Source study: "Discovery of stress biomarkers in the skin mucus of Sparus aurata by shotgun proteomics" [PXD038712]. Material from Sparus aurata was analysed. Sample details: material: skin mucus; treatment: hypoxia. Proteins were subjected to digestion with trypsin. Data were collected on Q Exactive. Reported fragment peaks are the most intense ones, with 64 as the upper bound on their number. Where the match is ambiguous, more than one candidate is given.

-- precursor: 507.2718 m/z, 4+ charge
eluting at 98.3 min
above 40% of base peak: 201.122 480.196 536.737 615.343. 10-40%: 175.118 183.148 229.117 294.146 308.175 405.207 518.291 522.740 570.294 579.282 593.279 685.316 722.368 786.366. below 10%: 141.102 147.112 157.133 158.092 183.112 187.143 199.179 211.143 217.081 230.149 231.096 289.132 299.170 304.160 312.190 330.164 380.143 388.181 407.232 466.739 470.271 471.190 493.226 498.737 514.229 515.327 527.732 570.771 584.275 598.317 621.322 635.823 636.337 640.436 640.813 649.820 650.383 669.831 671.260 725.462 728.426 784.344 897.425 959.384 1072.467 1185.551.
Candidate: C(cam)KTESHTDLILLPITER
Probability: 0.99
PTMs: carbamidomethylation on C1
Monoisotopic mass: 2025.0565 Da
Error: +0.8 ppm
Bond coverage: 10 of 16
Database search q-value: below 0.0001
Order not shown by the fragments: C1-K2, T3-D8
Peak labels:
615.343,y5
201.122,internal DL-CO
536.737,b9 2+
480.196,b8 2+
405.207,y3
593.279,b10 2+
308.175,y5 2+
518.291,y4
175.118,y1
183.148,internal LP-CO
229.117,internal DL
649.820,b11 2+
527.732,b9-H2O 2+
211.143,internal LP
471.190,b8-H2O 2+
1072.467,b9
1185.551,b10
584.275,b10-H2O 2+
388.181,y3-NH3
728.426,y6
598.317,y5-NH3
299.170,y5-H2O 2+
330.164,internal TDL
231.096,internal TE
217.081,internal ES
289.132,b2
158.092,y1-NH3
959.384,b8
230.149,internal KT
304.160,y2
640.813,b11-H2O 2+
312.190,internal PIT